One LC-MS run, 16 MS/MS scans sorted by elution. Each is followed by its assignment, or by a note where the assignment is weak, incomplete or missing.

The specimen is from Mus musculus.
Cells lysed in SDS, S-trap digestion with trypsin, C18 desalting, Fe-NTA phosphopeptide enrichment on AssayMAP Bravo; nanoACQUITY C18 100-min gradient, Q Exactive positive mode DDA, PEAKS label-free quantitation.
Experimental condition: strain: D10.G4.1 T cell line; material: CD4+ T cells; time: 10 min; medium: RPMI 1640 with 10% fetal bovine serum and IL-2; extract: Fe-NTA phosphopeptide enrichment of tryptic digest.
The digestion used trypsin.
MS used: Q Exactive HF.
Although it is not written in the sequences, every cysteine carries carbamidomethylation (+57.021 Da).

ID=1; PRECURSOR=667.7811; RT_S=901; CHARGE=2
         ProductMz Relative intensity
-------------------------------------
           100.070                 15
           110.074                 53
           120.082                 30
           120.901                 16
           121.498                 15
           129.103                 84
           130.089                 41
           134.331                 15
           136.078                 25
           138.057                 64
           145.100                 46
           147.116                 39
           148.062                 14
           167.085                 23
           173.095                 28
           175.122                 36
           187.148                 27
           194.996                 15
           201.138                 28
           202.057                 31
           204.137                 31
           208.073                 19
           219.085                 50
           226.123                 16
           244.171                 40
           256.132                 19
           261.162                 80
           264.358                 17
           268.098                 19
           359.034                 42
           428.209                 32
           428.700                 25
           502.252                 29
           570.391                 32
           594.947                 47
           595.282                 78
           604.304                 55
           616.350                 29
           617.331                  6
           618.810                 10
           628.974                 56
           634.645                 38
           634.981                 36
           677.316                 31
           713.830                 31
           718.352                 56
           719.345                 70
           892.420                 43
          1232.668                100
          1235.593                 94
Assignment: unassigned

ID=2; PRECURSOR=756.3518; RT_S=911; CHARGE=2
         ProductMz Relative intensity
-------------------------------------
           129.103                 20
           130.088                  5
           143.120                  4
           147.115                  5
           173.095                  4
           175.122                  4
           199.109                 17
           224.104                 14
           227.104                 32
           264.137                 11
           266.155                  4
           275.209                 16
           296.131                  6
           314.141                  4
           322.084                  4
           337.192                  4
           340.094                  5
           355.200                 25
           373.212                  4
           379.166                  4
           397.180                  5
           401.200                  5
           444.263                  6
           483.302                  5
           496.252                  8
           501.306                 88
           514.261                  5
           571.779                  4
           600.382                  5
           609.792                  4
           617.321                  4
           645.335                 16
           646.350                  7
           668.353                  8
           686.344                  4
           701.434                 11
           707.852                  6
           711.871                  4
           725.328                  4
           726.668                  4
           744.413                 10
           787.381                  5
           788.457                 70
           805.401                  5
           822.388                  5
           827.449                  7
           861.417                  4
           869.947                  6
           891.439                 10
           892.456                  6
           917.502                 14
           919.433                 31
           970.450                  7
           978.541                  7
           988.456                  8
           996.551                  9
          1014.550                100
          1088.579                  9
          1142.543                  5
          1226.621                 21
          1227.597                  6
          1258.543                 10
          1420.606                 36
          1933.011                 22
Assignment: VASS(+79.97)PVM(+15.99)VSNPATR [medium, 80%]; or VAS(+79.97)SPVM(+15.99)VSNPATR [very low, 10%]
The doubt is over which residue is modified.
Protein match: Host cell factor 1 (Hcfc1, Q61191); Protein positions: 595-608
Assigned peaks for the first candidate:
143.120  a2
175.122  y1
444.263  y4
645.335  y6
744.413  y7
827.449  y8-CH4SO
891.439  y8

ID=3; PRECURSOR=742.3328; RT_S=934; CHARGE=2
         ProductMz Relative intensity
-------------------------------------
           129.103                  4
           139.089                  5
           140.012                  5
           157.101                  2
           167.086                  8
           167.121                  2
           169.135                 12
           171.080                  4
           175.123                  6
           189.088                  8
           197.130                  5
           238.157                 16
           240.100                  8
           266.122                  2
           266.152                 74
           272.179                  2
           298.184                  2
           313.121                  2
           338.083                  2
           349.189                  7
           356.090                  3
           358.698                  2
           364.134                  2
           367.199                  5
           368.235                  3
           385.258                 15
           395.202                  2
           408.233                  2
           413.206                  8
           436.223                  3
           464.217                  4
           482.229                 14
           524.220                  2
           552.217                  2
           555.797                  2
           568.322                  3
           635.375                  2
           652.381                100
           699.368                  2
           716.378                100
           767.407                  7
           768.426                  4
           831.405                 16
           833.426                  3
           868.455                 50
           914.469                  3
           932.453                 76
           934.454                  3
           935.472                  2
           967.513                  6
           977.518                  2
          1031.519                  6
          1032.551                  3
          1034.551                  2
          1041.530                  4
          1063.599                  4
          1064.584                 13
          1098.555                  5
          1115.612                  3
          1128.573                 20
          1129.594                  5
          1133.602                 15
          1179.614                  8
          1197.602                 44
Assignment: STS(+79.97)PVTDPSM(+15.99)PIR [fairly high, 95%]
Error: +5.7 ppm; Share of listed intensity explained: 63%; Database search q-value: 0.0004; Protein match: ETS-related transcription factor Elf-4 (Elf4, Q9Z2U4); Protein positions: 185-197
Assigned peaks:
189.088  b2
356.090  b3
358.698  y6++
368.235  y3-NH3
385.258  y3
413.206  int. PVTD
552.217  b5
652.381  y6-CH4SO
716.378  y6
767.407  y7-CH4SO
831.405  y7
868.455  y8-CH4SO
932.453  y8
1031.519  y9
1064.584  y10-CH4SO
1128.573  y10
1197.602  y11-H3PO4

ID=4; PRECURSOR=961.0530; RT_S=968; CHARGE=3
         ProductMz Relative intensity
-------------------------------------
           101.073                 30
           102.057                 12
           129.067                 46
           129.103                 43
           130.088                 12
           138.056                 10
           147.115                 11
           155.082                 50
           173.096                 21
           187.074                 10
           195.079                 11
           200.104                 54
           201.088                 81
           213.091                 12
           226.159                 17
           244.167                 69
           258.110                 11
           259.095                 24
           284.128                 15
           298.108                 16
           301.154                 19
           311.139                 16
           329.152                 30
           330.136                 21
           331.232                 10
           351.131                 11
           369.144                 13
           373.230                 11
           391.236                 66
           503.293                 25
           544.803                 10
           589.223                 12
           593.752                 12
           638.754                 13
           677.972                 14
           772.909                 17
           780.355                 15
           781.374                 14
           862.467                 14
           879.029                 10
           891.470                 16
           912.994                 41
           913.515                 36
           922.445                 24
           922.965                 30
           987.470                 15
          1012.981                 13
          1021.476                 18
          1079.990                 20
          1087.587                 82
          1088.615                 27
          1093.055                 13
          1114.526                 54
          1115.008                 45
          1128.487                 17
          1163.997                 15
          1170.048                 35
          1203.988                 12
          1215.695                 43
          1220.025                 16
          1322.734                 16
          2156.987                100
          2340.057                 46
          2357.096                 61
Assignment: GAAEEADS(+79.97)EDS(+79.97)DAEEKPVKQEDFPK [fairly high, 90%]
Error: +3.8 ppm; Share of listed intensity explained: 36%; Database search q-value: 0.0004; Protein match: Tuftelin-interacting protein 11 (Tfip11, Q9ERA6); Protein positions: 89-113
Assigned peaks:
101.073  a2
102.057  immonium E
129.067  b2
129.103  y1-H2O
130.088  y1-NH3
147.115  y1
200.104  b3
226.159  y2-H2O
244.167  y2
301.154  a4
311.139  b4-H2O
329.152  b4
391.236  y3
772.909  y13++
891.470  y7
922.445  y16-H3PO4++
1087.587  y9
1203.988  y20-NH3++
1215.695  y10

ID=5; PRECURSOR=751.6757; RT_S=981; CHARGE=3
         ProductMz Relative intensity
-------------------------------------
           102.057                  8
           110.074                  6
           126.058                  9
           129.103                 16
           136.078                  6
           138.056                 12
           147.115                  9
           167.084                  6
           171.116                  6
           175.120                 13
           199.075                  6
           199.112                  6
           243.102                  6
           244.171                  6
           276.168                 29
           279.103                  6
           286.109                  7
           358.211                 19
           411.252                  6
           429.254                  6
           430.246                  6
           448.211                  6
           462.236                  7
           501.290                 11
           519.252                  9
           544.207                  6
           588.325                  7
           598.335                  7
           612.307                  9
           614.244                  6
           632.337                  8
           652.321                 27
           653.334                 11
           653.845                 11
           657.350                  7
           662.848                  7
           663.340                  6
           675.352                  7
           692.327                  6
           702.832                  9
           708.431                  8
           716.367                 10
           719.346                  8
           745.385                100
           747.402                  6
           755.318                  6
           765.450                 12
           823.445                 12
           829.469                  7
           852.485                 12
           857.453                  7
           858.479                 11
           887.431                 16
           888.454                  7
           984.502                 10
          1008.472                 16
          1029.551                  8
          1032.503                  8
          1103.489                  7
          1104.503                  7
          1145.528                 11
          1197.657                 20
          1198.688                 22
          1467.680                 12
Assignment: no peptide assigned

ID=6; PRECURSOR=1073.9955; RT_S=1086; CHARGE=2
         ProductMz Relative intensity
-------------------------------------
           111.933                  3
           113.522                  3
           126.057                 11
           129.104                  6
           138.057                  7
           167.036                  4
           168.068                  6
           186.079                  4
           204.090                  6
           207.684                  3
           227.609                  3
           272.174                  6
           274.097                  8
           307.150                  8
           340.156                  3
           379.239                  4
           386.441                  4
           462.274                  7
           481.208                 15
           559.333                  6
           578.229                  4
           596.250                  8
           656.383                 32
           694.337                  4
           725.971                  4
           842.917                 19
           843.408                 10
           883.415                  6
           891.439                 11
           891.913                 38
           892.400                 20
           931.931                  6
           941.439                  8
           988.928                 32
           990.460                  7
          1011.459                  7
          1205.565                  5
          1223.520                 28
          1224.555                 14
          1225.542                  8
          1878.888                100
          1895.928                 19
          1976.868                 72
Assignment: VAPPPPALT(+79.97)PDSQTVDSSCK [fairly high, 90%]
Error: +5.2 ppm; Share of listed intensity explained: 51%; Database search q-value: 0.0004; Protein match: Splicing factor, arginine/serine-rich 19 (Scaf1, Q5U4C3); Protein positions: 928-947
Assigned peaks:
129.104  y1-H2O
462.274  b5
481.208  y4
559.333  b6
578.229  y5-H2O
891.439  y17-H3PO4++
988.928  y18++
1011.459  y9
1205.565  b12-H2O
1223.520  y11
1878.888  y18-H3PO4
1976.868  y18

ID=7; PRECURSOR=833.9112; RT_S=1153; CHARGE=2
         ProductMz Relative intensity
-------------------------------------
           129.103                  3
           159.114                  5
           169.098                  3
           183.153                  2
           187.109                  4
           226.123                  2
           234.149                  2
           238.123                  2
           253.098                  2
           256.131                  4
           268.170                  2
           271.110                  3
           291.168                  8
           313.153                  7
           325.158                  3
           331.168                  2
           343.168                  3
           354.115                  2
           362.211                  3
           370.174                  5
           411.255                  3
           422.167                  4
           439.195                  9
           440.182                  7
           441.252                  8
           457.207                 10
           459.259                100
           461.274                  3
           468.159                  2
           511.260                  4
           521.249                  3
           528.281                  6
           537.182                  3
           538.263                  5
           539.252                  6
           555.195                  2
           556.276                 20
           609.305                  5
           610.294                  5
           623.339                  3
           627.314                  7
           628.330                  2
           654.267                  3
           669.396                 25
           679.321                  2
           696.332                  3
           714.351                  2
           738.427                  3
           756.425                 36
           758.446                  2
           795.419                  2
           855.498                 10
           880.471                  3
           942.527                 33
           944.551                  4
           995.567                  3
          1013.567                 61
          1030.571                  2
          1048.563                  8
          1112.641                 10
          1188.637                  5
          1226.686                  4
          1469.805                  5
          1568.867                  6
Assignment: SVS(+79.97)SNVASVSPIPAGSK [medium, 75%]; or S(+79.97)VSSNVASVSPIPAGSK [very low, 15%]; or SVSS(+79.97)NVASVSPIPAGSK [very low, 5%]
The doubt is over which residue is modified.
Protein match: Cytoplasmic dynein 1 light intermediate chain 1 (Dync1li1, Q8R1Q8); Protein positions: 412-428
Assigned peaks for the first candidate:
129.103  y1-H2O
159.114  a2
169.098  b2-H2O
187.109  b2
234.149  y2
256.131  b3-H3PO4
291.168  y3
313.153  int. PAGS
343.168  b4-H3PO4
354.115  b3
362.211  y4
441.252  y5-H2O
457.207  b5-H3PO4
459.259  y5
537.182  b5-H2O
555.195  b5
556.276  b6-H3PO4
627.314  b7-H3PO4
669.396  y7
714.351  b8-H3PO4
738.427  y8-H2O
756.425  y8
855.498  y9
942.527  y10
995.567  y11-H2O
1013.567  y11
1112.641  y12
1226.686  y13

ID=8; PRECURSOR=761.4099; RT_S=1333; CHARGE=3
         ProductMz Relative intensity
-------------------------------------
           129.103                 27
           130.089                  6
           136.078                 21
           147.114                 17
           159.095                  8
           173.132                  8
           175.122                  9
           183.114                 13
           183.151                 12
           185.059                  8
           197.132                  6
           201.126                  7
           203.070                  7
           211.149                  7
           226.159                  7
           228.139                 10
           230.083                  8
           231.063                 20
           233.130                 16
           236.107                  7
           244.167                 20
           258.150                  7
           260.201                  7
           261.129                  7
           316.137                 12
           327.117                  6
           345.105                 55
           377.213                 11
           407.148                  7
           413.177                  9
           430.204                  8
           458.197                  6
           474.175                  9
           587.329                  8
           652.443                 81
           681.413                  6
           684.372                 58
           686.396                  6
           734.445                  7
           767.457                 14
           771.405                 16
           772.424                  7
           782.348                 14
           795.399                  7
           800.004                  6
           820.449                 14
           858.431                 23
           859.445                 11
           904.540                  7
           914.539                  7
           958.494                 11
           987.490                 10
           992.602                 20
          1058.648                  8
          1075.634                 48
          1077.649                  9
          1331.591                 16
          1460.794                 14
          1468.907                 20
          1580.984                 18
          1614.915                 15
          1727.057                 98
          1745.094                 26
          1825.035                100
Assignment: DDNLPLTEAVRPKT(+79.97)PPVVIK [medium, 80%]; or DDNLPLT(+79.97)EAVRPKTPPVVIK [very low, 10%]
The doubt is over which residue is modified.
Protein match: Synapse-associated protein 1 (Syap1, Q9D5V6); Protein positions: 249-268
Assigned peaks for the first candidate:
129.103  y1-H2O
130.089  y1-NH3
147.114  y1
203.070  a2
231.063  b2
260.201  y2
345.105  b3
458.197  b4
652.443  y6
1614.915  y14
1727.057  y16-H3PO4
1825.035  y16

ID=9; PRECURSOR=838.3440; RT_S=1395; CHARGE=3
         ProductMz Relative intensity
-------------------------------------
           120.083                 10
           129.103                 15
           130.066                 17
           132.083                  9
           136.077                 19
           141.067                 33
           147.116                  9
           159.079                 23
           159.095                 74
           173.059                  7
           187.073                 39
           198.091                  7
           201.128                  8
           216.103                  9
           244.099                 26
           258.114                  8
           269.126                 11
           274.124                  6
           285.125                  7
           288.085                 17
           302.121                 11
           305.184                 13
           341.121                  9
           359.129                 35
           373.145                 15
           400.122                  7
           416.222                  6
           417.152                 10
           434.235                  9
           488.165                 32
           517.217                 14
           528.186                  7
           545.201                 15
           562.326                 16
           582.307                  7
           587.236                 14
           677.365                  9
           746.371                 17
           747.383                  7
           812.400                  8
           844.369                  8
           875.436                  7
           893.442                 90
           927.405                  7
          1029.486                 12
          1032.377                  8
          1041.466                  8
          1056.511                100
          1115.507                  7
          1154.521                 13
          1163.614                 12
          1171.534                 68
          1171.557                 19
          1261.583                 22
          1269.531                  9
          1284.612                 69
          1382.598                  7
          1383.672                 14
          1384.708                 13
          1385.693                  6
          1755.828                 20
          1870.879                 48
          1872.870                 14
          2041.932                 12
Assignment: ADGDWDDQEVLDYFS(+79.97)DKESAK [high, 99%]
Error: +5.8 ppm; Share of listed intensity explained: 68%; Protein match: Bcl-2-associated transcription factor 1 (Bclaf1, Q8K019); Protein positions: 369-389
Assigned peaks:
120.083  immonium F
129.103  y1-H2O
136.077  immonium Y
147.116  y1
159.079  a2
159.095  immonium W
173.059  int. DG
187.073  b2
201.128  y2-NH3
216.103  a3
244.099  b3
288.085  int. DGD
305.184  y3
359.129  b4
416.222  y4-H2O
434.235  y4
488.165  int. DDQE
545.201  b5
562.326  y5
746.371  y7-H3PO4
893.442  y8-H3PO4
927.405  y15++
1032.377  b9
1056.511  y9-H3PO4
1171.534  y10-H3PO4
1269.531  y10
1284.612  y11-H3PO4
1382.598  y11
1755.828  y15-H3PO4
1870.879  y16-H3PO4

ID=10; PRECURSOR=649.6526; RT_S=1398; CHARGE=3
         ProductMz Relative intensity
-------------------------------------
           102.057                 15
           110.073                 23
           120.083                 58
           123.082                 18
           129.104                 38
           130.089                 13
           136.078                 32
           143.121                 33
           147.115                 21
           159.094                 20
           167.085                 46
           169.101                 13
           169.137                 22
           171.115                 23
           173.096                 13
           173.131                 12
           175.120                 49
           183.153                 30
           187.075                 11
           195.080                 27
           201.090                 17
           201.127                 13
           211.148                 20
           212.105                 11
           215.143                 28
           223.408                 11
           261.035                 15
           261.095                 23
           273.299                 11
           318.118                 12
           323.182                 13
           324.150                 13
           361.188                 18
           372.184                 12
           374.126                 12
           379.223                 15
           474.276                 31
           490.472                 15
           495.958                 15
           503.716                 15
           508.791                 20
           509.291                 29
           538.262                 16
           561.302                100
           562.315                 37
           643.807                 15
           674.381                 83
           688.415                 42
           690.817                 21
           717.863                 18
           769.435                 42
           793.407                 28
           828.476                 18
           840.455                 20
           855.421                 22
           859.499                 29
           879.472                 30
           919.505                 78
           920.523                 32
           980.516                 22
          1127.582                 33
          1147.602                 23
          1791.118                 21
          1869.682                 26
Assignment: VAPLWHSSS(+79.97)EVLSLADR [low, 40%]; or VAPLWHSS(+79.97)SEVLSLADR [very low, 25%]; or VAPLWHS(+79.97)SSEVLSLADR [very low, 20%]
The doubt is over which residue is modified.
Protein match: Signal-induced proliferation-associated 1-like protein 1 (Sipa1l1, Q8C0T5); Protein positions: 1338-1354
Assigned peaks for the first candidate:
102.057  immonium E
110.073  immonium H
143.121  a2
159.094  immonium W
171.115  b2
175.120  y1
361.188  y3
474.276  y4
561.302  y5
674.381  y6
690.817  y12++

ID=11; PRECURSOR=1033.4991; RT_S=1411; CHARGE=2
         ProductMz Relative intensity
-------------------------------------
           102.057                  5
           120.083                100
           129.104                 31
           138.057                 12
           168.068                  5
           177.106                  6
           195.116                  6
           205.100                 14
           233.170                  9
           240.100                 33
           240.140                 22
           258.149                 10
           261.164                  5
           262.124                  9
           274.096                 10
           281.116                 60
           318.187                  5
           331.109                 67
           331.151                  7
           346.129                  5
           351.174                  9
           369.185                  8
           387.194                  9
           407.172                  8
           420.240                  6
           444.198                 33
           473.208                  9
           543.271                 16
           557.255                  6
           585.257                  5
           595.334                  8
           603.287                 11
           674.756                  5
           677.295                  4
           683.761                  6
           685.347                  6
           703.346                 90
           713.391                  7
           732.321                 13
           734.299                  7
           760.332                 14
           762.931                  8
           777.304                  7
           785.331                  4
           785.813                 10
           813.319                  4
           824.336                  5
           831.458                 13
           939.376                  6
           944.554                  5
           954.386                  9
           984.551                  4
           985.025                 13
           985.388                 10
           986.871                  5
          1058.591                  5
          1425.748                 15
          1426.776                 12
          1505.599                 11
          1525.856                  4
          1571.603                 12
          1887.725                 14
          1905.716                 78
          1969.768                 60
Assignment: (+42.01)-ACGLVAS(+79.97)NLNLKPGECLK [low, 60%]; or none of these [low, 40%]
Assigned peaks:
331.109  b3
444.198  b4
685.347  y6-H2O
703.346  y6
713.391  y13-H3PO4++
1425.748  y13-H3PO4

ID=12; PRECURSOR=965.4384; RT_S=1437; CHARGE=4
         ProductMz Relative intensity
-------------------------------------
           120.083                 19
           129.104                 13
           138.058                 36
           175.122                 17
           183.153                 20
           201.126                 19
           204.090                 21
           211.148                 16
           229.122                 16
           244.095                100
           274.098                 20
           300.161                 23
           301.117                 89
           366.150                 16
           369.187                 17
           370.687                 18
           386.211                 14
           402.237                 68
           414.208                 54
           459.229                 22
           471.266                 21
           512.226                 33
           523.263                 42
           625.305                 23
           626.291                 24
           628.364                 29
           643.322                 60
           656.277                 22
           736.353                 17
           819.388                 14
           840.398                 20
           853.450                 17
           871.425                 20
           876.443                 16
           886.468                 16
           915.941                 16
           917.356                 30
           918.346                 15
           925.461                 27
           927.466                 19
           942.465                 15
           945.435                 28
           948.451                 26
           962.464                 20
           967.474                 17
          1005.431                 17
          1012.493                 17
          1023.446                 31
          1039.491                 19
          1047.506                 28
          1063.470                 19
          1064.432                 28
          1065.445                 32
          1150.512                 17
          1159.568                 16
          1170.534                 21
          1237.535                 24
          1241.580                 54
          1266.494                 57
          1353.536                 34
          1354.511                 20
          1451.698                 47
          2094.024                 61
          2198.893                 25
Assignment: NEGITQPLPDSPKPM(+15.99)GTDQAIDALSSDFTCSS(+79.97)PTGK [medium, 80%]; or NEGITQPLPDSPKPM(+15.99)GTDQAIDALSSDFTCS(+79.97)SPTGK [very low, 5%]
The doubt is over which residue is modified.
Protein match: Calpastatin (Cast, P51125); Protein positions: 293-328
Assigned peaks for the first candidate:
120.083  immonium F
129.104  y1-H2O
244.095  b2
300.161  int. EGI
301.117  b3
386.211  a4
402.237  y4
414.208  b4
471.266  y5-H3PO4
625.305  b6-H2O
626.291  b6-NH3
643.322  b6
656.277  y6
819.388  y8-H3PO4
853.450  b8
917.356  y8
1047.506  b20++
1064.432  y9
1065.445  y9 isotope
1266.494  y11
1353.536  y12
2094.024  b20

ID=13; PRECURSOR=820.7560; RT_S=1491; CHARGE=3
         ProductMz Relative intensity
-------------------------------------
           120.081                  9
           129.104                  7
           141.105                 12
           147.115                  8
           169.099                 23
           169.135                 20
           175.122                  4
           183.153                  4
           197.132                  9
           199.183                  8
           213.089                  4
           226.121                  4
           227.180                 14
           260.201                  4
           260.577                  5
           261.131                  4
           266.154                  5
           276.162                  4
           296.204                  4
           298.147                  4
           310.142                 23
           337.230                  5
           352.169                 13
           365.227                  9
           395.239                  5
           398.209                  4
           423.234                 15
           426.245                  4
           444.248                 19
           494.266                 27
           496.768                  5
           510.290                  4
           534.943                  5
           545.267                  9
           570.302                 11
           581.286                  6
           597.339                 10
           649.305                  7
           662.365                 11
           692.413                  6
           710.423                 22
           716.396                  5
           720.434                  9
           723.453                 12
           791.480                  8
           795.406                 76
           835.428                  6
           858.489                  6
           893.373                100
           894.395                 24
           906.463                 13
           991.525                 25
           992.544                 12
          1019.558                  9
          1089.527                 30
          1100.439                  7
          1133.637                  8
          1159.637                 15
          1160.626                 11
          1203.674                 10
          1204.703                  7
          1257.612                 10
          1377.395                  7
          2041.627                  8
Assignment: LLAPDSLPPDLAPAPVPQGS(+79.97)PAEK [fairly high, 90%]
Error: +4.6 ppm; Share of listed intensity explained: 58%; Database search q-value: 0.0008; Protein match: Telomerase Cajal body protein 1 (Wrap53, Q8VC51); Protein positions: 8-31
Assigned peaks:
129.104  y1-H2O
147.115  y1
199.183  a2
227.180  b2
266.154  int. PAP
276.162  y2
310.142  int. PPD
398.209  y8-H3PO4++
426.245  y4-H2O
444.248  y4
494.266  int. PPDLA
510.290  b5
545.267  y10++
570.302  y6-H3PO4
597.339  b6
692.413  b7-H2O
710.423  b7
795.406  y8-H3PO4
893.373  y8
991.525  y10-H3PO4
1019.558  b10
1089.527  y10
1159.637  y12-H3PO4
1203.674  b12
1257.612  y12

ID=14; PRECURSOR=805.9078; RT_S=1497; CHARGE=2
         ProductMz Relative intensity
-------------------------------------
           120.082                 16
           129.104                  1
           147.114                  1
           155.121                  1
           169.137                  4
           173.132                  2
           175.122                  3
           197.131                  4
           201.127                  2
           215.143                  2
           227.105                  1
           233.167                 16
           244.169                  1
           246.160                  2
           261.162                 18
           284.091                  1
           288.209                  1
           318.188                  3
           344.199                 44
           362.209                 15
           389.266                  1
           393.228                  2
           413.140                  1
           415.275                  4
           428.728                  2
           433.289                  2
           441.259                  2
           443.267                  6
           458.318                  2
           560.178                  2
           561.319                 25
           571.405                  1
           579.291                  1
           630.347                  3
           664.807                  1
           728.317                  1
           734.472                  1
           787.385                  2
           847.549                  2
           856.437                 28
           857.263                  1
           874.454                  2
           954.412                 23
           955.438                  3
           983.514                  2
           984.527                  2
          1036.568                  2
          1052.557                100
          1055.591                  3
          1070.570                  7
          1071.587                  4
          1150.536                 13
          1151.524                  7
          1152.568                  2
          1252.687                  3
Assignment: FLTVPVPES(+79.97)PAFAR [high, 99%]
Error: +6.5 ppm; Share of listed intensity explained: 82%; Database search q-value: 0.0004; Protein match: Killer cell lectin-like receptor subfamily G member 2 (Klrg2, Q3UM83); Protein positions: 135-148
Assigned peaks:
120.082  immonium F
175.122  y1
197.131  int. VP
201.127  int. TV
215.143  int. LT
227.105  int. PE
233.167  a2
246.160  y2
261.162  b2
344.199  b3-H2O
362.209  b3
393.228  y3
428.728  y8-H3PO4++
443.267  b4-H2O
561.319  y5
630.347  y6-H3PO4
728.317  y6
856.437  y8-H3PO4
954.412  y8
1052.557  y10-H3PO4
1150.536  y10
1252.687  y12-H3PO4

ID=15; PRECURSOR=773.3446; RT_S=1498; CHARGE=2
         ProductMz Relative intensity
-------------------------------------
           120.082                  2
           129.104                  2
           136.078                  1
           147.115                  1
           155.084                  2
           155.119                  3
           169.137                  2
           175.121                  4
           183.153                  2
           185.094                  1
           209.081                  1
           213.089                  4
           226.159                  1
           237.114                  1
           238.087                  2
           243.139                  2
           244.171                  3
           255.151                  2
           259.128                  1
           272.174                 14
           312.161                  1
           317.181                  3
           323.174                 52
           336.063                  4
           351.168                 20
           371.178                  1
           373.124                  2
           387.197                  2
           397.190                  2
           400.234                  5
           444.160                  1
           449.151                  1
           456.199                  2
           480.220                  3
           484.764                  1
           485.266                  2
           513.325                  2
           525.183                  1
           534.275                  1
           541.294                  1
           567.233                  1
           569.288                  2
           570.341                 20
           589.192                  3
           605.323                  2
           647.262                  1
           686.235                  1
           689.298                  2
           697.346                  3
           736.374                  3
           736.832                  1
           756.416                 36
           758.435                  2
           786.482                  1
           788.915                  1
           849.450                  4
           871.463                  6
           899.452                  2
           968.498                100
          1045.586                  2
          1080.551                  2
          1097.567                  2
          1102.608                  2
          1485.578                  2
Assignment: (-17.03)-QGS(+79.97)LEPDWGLQPR [high, 99%]
Error: +5.5 ppm; Share of listed intensity explained: 60%; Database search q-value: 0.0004; Protein match: Transmembrane protein C16orf54 homolog (Q8C708); Protein positions: 193-205
Assigned peaks:
175.121  y1
185.094  int. PD-CO
213.089  int. PD
238.087  b3-H3PO4
255.151  y2-NH3
272.174  y2
336.063  b3
351.168  b4-H3PO4
400.234  y3
449.151  b4
513.325  y4
570.341  y5
756.416  y6
968.498  y8

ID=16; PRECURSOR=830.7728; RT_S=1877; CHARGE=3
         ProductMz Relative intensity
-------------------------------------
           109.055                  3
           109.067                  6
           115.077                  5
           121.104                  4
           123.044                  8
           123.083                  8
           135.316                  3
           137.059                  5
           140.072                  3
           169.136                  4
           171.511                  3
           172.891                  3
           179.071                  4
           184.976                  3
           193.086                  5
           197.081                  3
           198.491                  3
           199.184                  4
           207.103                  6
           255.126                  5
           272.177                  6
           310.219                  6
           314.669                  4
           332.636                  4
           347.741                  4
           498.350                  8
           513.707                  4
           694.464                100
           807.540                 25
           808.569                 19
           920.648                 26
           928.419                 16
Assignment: SES(+79.97)PEPGYVVTSSGLLLPVLLPR [very low, 30%]; or S(+79.97)ESPEPGYVVTSSGLLLPVLLPR [very low, 15%]; or none of these [low, 55%]
The doubt is over which residue is modified.
Assigned peaks for the first candidate:
272.177  y2
694.464  y6
807.540  y7
928.419  b9-H3PO4